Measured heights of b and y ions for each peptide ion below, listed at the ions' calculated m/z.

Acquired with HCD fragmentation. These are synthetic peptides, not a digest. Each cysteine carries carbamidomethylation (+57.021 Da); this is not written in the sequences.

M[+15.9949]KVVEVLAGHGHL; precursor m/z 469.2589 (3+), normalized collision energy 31
932.495/5 = y9
815.470/7 = b7
803.452/8 = y8
704.384/46 = y7
702.385/75 = b6
637.837/6 = b12^2
629.867/3 = y12^2
603.317/51 = b5
591.300/100 = y6
565.819/6 = y11^2
520.263/52 = y5
516.285/8 = y10^2
474.274/11 = b4
466.751/4 = y9^2
463.241/15 = y4
408.238/4 = b7^2
402.230/5 = y8^2
375.206/14 = b3
352.696/22 = y7^2
351.696/5 = b6^2
326.182/23 = y3
302.162/7 = b5^2
296.154/32 = y6^2
276.138/10 = b2
269.161/19 = y2
260.635/10 = y5^2
232.124/10 = y4^2
132.102/14 = y1

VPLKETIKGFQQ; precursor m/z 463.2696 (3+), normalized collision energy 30
1078.589/8 = y9
950.494/10 = y8
821.452/8 = y7
781.482/8 = b7
720.404/4 = y6
668.398/11 = b6
644.867/46 = y11^2
621.366/15 = b11^2
607.320/12 = y5
596.340/12 = y10^2
567.350/4 = b5
557.337/14 = b10^2
539.798/20 = y9^2
483.803/3 = b9^2
310.213/5 = b3
275.135/5 = y2
197.128/20 = b2
147.076/100 = y1

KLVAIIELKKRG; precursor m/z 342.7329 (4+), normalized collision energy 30
843.541/11 = y7
730.457/49 = y6
601.414/59 = y5
525.376/10 = b5
514.335/7 = y9^2
488.330/33 = y4
478.816/16 = y8^2
422.274/100 = y7^2
412.292/48 = b4
365.732/28 = y6^2
360.235/26 = y3
341.255/25 = b3
301.211/18 = y5^2
244.669/3 = y4^2
242.186/14 = b2
232.140/5 = y2

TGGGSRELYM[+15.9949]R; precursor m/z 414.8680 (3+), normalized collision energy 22
571.275/100 = y10^2
542.764/73 = y9^2
514.253/9 = y8^2
485.742/2 = y7^2
485.218/2 = y3
216.098/1 = b3
159.076/13 = b2

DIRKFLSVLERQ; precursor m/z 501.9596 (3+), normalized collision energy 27
773.467/9 = b6
731.405/55 = y6
644.373/27 = y5
545.304/100 = y4
496.282/64 = y8^2
480.287/27 = b8^2
432.220/45 = y3
430.753/18 = b7^2
387.237/36 = b6^2

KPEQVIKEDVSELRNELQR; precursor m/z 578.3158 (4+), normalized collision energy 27
808.424/27 = y13^2
744.376/45 = y12^2
728.054/100 = y18^3
695.703/9 = y17^3
695.409/18 = b6
679.855/27 = y11^2
622.341/18 = y10^2
582.325/18 = b5
572.807/27 = y9^2
539.285/18 = y13^3
464.770/45 = y7^2

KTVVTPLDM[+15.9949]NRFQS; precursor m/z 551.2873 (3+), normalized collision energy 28
1026.467/5 = y8
913.383/45 = y7
854.498/15 = b8
798.356/14 = y6
773.906/33 = b13^2
739.471/15 = b7
709.877/48 = b12^2
651.321/21 = y5
636.342/31 = b11^2
626.387/15 = b6
612.788/10 = y10^2
562.264/25 = y9^2
537.278/8 = y4
529.334/100 = b5
428.287/27 = b4
427.753/3 = b8^2
399.682/3 = y6^2
381.177/3 = y3
370.239/4 = b7^2
329.218/6 = b3
313.697/11 = b6^2
265.171/5 = b5^2
234.108/8 = y2
230.150/6 = b2
106.050/30 = y1